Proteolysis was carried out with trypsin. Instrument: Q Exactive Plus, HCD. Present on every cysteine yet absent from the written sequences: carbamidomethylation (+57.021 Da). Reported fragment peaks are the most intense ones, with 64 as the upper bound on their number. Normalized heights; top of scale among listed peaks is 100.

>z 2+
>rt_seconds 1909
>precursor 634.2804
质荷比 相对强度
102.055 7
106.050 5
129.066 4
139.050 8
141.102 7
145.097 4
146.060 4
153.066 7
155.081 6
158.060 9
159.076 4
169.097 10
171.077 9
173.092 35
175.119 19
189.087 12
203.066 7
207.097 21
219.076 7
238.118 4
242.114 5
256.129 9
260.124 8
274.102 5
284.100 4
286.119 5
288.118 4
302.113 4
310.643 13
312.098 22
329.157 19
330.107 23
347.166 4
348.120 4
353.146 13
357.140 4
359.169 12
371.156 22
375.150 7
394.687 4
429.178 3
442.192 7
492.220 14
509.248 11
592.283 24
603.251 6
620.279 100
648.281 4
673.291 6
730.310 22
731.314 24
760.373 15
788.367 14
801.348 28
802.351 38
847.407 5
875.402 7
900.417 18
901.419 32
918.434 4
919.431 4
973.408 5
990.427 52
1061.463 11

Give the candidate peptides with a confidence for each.
- RGDYQPASDATS, 99%

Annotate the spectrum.
106.050 [y1], 189.087 [y2-H2O], 207.097 [y2], 238.118 [internal PAS-H2O], 256.129 [internal PAS], 260.124 [y3-H2O], 274.102 [internal ASD], 288.118 [internal DAT], 329.157 [b3], 359.169 [b6^2+], 371.156 [internal PASD], 375.150 [y4-H2O], 394.687 [b7^2+], 442.192 [internal PASDA], 492.220 [b4], 592.283 [a5], 603.251 [b5-NH3], 620.279 [b5], 648.281 [y7], 760.373 [a7], 788.367 [b7], 847.407 [a8], 875.402 [b8], 973.408 [b9-NH3], 990.427 [b9], 1061.463 [b10]

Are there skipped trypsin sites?
The sequence shows 1: after R1.

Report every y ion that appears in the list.
y1, y2 and y7.